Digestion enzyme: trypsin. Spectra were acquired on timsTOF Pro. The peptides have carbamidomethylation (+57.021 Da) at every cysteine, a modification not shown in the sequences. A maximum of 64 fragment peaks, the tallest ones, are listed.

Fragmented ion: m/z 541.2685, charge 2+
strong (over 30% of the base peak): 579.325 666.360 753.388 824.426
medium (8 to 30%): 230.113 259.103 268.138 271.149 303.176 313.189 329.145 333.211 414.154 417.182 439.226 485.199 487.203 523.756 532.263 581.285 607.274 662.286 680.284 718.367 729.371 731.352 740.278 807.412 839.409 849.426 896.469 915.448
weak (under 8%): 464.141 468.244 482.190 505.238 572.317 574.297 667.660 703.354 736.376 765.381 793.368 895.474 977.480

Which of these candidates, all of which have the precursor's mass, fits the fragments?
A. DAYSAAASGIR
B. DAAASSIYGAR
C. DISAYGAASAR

B = DAAASSIYGAR. The matched b and y ions number 1 for A, 7 for B and 1 for C.

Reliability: 99%
Marked peaks:
mz,ion
230.113,a3
303.176,y3
329.145,b4
439.226,y9-H2O 2+
485.199,b6-H2O
532.263,precursor-H2O 2+
579.325,y5
666.360,y6
736.376,y7-NH3
753.388,y7
807.412,y8-NH3
824.426,y8
895.474,y9